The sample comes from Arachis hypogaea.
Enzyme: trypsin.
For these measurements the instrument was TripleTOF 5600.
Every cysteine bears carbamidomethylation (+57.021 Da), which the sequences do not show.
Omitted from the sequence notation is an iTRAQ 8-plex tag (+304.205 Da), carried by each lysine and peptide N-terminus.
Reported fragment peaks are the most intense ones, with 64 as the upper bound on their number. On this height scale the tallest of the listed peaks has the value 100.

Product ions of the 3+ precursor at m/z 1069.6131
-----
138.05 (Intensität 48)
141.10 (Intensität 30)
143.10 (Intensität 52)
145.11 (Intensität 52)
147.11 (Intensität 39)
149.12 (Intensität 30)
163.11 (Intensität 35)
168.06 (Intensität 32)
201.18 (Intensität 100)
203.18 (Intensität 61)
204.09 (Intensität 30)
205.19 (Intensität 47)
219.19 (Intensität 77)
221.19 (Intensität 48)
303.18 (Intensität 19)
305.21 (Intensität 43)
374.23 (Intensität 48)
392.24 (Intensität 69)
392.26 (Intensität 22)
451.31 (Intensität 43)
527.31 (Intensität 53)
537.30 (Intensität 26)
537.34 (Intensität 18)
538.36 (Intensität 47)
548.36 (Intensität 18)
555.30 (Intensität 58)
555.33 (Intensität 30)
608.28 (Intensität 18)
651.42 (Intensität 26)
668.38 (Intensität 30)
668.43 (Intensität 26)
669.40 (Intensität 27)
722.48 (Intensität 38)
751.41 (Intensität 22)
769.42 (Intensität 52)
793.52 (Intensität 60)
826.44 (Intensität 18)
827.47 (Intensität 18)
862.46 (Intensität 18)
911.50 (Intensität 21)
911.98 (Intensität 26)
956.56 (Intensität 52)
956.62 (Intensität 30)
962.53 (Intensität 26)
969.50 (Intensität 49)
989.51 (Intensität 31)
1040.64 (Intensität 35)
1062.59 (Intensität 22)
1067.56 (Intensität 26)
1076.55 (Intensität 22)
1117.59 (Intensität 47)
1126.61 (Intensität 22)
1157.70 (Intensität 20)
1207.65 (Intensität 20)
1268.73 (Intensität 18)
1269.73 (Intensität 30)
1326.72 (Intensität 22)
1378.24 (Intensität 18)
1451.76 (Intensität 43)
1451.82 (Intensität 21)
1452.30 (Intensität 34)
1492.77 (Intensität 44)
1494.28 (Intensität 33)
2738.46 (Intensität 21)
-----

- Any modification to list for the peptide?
  None to report.

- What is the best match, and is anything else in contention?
  SYITGYQASKDDLTVYAALSK
Assignment confidence: confident
Alternatives: none close

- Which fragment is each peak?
  b1 at 392.24 | y5 at 793.52 | b2 at 555.30 | a2 at 527.31 | y6 at 956.56 | b4 at 769.42 | b12^2 at 969.50 | b7 at 1117.59 | y1 at 451.31 | y4 at 722.48 | b6 at 989.51 | b3 at 668.38 | b11^2 at 911.98 | b2-18 at 537.30 | y3 at 651.42 | b14-18^2 at 1067.56 | b4-18 at 751.41 | b14^2 at 1076.55 | y19^2 at 1326.72 | b20-18 at 2738.46 | b16^2 at 1207.65 | b5 at 826.44

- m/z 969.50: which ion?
  The ion b12^2 gives the peak at m/z 969.50; it corresponds to the first 12 residues (SYITGYQASKDD), charge 2+.

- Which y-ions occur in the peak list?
  y1, y3, y4, y5, y6 and y19.

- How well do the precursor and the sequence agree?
  The computed m/z is 1069.5952; the error is therefore +16.7 ppm.

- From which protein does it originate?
  OCEL domain-containing protein (Ahy_A09g046317, A0A445BPG3), residues 1972 to 1992; the same sequence is also encoded elsewhere (other genes: 2).